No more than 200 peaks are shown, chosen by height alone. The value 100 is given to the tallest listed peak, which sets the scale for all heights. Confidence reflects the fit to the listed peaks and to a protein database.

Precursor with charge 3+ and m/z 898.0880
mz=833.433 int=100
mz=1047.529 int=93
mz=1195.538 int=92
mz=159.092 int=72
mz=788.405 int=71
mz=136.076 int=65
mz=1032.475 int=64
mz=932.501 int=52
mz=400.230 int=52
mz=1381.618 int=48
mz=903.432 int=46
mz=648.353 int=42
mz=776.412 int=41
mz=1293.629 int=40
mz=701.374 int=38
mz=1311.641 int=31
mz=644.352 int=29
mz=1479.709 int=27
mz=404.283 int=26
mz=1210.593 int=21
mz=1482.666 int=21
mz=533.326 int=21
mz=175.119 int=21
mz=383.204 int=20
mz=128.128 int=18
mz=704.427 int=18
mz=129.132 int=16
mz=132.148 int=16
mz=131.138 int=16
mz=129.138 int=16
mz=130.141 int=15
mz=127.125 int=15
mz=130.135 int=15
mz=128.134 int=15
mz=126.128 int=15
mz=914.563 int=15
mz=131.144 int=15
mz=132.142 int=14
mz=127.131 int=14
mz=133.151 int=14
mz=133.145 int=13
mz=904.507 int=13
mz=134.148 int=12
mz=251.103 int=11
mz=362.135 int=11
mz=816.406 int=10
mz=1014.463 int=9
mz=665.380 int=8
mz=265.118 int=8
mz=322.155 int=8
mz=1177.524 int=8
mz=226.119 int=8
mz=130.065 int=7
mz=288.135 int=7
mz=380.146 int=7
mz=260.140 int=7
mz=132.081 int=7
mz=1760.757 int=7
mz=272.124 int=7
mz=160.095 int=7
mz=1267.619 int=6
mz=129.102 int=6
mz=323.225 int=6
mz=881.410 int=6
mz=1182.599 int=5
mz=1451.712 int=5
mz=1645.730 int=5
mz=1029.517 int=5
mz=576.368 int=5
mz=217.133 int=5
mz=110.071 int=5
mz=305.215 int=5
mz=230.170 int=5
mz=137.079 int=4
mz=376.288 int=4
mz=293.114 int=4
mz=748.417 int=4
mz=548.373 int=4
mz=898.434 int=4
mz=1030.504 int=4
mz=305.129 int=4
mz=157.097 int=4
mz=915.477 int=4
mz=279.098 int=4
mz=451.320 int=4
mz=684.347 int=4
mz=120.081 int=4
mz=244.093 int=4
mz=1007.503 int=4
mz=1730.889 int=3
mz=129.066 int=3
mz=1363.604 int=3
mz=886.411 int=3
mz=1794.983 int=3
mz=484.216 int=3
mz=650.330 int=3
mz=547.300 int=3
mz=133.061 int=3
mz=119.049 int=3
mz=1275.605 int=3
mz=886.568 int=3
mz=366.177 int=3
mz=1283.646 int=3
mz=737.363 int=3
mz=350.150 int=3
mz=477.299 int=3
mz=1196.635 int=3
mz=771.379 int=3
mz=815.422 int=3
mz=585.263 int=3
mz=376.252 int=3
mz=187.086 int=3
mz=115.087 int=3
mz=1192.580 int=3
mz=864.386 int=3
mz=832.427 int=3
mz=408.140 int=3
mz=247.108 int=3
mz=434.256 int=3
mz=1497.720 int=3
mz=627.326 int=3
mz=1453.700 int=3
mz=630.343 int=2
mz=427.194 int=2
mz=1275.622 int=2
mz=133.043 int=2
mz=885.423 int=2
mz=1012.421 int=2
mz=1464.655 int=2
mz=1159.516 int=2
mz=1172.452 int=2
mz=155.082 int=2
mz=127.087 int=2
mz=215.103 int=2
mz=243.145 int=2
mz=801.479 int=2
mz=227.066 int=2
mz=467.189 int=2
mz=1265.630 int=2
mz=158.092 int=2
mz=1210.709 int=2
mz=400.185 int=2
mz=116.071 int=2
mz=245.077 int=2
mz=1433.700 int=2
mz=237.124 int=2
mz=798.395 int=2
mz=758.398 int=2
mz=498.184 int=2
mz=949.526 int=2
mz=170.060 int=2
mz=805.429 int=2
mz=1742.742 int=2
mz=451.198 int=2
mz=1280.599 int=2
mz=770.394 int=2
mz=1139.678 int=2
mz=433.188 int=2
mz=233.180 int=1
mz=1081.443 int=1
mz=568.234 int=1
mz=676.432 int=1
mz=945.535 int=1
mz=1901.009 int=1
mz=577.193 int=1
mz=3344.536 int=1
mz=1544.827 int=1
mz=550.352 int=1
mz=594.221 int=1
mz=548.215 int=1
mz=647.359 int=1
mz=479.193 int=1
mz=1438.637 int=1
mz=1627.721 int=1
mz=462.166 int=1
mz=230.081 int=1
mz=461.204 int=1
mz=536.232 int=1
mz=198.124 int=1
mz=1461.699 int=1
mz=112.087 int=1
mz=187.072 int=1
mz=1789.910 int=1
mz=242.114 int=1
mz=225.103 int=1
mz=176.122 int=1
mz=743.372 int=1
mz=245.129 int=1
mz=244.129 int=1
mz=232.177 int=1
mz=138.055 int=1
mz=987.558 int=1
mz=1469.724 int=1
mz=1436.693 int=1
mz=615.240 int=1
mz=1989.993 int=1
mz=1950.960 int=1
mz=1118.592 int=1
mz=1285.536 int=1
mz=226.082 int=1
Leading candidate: (tmtpro)-VEDQGVDYTWYEDSGPFPQR (confidence 0.99)
PTMs: a TMTpro tag on the N-terminus | Chemical formula: C115[13C]7H171N27[15N]2O40 | Share of listed intensity explained: 87% | Backbone bonds with an ion: 18 of 19 | Species: Rattus norvegicus | Observed mass: 2691.242 Da | Residues the ladder does not order: P18-Q19
Annotated peaks:
| m/z | ion |
|---|---|
| 175.119 | y(1) |
| 400.230 | y(3) |
| 547.300 | y(4) |
| 644.352 | y(5) |
| 701.374 | y(6) |
| 788.405 | y(7) |
| 903.432 | y(8) |
| 1032.475 | y(9) |
| 1195.538 | y(10) |
| 1381.618 | y(11) |
| 1482.666 | y(12) |
| 1645.730 | y(13) |
| 1760.757 | y(14) |
| 404.283 | b(1) |
| 533.326 | b(2) |
| 648.353 | b(3) |
| 776.412 | b(4) |
| 833.433 | b(5) |
| 932.501 | b(6) |
| 1047.529 | b(7) |
| 1210.593 | b(8) |
| 1311.641 | b(9) |
| 1497.720 | b(10) |
| 158.092 | y(1)-NH3 |
| 383.204 | y(3)-NH3 |
| 627.326 | y(5)-NH3 |
| 684.347 | y(6)-NH3 |
| 770.394 | y(7)-H2O |
| 771.379 | y(7)-NH3 |
| 885.423 | y(8)-H2O |
| 886.411 | y(8)-NH3 |
| 1014.463 | y(9)-H2O |
| 1177.524 | y(10)-H2O |
| 1363.604 | y(11)-H2O |
| 1464.655 | y(12)-H2O |
| 1627.721 | y(13)-H2O |
| 1742.742 | y(14)-H2O |
| 630.343 | b(3)-H2O |
| 758.398 | b(4)-H2O |
| 815.422 | b(5)-H2O |
| 816.406 | b(5)-NH3 |
| 915.477 | b(6)-NH3 |
| 1029.517 | b(7)-H2O |
| 1030.504 | b(7)-NH3 |
| 1192.580 | b(8)-H2O |
| 1293.629 | b(9)-H2O |
| 1479.709 | b(10)-H2O |
| 376.288 | a(1) |
| 748.417 | a(4) |
| 904.507 | a(6) |
| 1182.599 | a(8) |
| 1283.646 | a(9) |
| 1469.724 | a(10) |
| 127.087 | int(GP-CO) |
| 129.102 | int(GV-CO) |
| 155.082 | int(GP) |
| 157.097 | int(GV) |
| 198.124 | int(PQ-CO) |
| 215.103 | int(VD) |
| 217.133 | int(PF-CO) |
| 226.119 | int(PQ) |
| 227.066 | int(ED-H2O) |
| 237.124 | int(YT-CO) |
| 242.114 | int(SGP) |
| 244.093 | int(DQ) |
| 245.077 | int(ED) |
| 245.129 | int(PF) |
| 247.108 | int(YT-H2O) |
| 251.103 | int(DY-CO) |
| 260.140 | int(TW-CO) |
| 265.118 | int(YT) |
| 272.124 | int(GVD) |
| 279.098 | int(DY) |
| 288.135 | int(TW) |
| 293.114 | int(YE) |
| 322.155 | int(WY-CO) |
| 350.150 | int(WY) |
| 362.135 | int(DYT-H2O) |
| 380.146 | int(DYT) |
| 400.185 | int(DQGV) |
| 408.140 | int(YED) |
| 433.188 | int(YTW-H2O) |
| 451.198 | int(YTW) |
| 479.193 | int(WYE) |
| 594.221 | int(WYED) |
| 112.087 | Imm-R-NH3 |
| 120.081 | Imm-F |
| 136.076 | Imm-Y |
| 159.092 | Imm-W |
| 305.215 | cleaved tag |
| 126.128 | reporter |
| 127.125 | reporter |
| 127.131 | reporter |
| 128.128 | reporter |
| 128.134 | reporter |
| 129.132 | reporter |
| 129.138 | reporter |
| 130.135 | reporter |
| 130.141 | reporter |
| 131.138 | reporter |
| 131.144 | reporter |
| 132.142 | reporter |
| 132.148 | reporter |
| 133.145 | reporter |
| 133.151 | reporter |
| 134.148 | reporter |
| 137.079 | Imm-Y isotope |
| 160.095 | Imm-W isotope |
| 176.122 | y(1) isotope |

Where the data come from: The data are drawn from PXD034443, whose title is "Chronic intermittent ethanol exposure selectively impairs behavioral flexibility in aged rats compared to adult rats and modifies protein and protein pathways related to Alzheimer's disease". Sampled organism(s): Rattus norvegicus. Experimental condition: material: hippocampus; time: young adult (8 weeks old at start); tmt mix: ethanol gavage and water gavage rats; fraction: 11. Digestion: trypsin. Which instrument? Q Exactive HF.